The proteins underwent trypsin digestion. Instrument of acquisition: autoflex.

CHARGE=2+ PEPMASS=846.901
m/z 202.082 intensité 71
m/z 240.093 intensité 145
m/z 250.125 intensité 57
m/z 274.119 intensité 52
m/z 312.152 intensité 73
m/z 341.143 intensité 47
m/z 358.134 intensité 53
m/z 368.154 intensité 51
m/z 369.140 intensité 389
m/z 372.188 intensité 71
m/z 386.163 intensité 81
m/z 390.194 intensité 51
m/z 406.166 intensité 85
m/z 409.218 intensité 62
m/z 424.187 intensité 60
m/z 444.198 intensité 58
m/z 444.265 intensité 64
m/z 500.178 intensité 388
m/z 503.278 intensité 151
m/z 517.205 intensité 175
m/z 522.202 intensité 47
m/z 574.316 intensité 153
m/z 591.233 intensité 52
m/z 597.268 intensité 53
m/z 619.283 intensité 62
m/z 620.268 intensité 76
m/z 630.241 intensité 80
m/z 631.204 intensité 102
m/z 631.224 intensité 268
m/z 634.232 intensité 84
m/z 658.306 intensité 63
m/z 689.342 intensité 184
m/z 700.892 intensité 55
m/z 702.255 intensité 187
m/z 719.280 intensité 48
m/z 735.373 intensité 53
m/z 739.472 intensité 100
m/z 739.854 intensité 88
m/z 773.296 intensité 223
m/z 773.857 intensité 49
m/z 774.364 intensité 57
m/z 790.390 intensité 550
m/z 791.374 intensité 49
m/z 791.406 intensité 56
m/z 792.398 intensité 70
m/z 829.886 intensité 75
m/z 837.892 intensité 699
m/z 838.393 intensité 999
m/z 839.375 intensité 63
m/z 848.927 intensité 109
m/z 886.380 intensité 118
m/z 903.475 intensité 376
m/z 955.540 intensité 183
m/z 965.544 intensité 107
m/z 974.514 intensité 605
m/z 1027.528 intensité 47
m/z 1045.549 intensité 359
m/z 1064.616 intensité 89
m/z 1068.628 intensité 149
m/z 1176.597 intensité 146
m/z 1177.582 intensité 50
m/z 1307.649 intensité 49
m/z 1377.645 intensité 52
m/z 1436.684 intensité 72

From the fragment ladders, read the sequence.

From precursor m/z 846.901 and charge 2+, the neutral mass comes to 1691.787 Da.

y ladder, read from the C-terminal end, beginning with water plus a proton (19.018):
y ion 390.194: +371.176 = a gap, not read here
y ion 503.278: +113.084 = L/I
y ion 574.316: +71.038 = A
y ion 689.342: +115.026 = D
y ion 790.390: +101.048 = T
y ion 903.475: +113.085 = L/I
y ion 974.514: +71.039 = A
y ion 1045.549: +71.035 = A
y ion 1176.597: +131.048 = M
y ion 1307.649: +131.052 = M
y ion 1436.684: +129.035 = E
Difference between MH+ and the last y ion: 256.11 = perhaps Q + Q

We read the b series from the N-terminus, starting from a proton (1.007):
b ion 386.163: +385.156 = a gap, not read here
b ion 517.205: +131.042 = M
b ion 719.280: +202.075 = a gap that could be A + M, or D + S

Reading, N- to C-terminus: [256.11 Da]EMMAALTDAL[371.176 Da] (unresolved stretches are given as masses). Leu and Ile weigh the same, so both are written L.

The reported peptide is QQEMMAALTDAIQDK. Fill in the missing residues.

256.11 Da is QQ, whose residues add up to 256.117.
371.176 Da is QDK, whose residues add up to 371.180.
The peptide's calculated mass is 1691.786 Da.

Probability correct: 0.99
Fragment matches: 274.119 is internal MAA, 368.154 is b3-H2O, 369.140 is b3-NH3, 372.188 is y3-H2O, 386.163 is b3, 390.194 is y3, 500.178 is b4-NH3, 503.278 is y4, 517.205 is b4, 574.316 is y5, 630.241 is b5-H2O, 631.224 is b5-NH3, 689.342 is y6, 702.255 is b6-NH3, 719.280 is b6, 773.296 is b7-NH3, 773.857 is y14-H2O²⁺, 774.364 is y14-NH3²⁺, 790.390 is y7, 837.892 is parent-H2O²⁺, 838.393 is parent-NH3²⁺, 886.380 is b8-NH3, 903.475 is y8, 974.514 is y9, 1027.528 is y10-H2O, 1045.549 is y10, 1176.597 is y11, 1307.649 is y12, 1436.684 is y13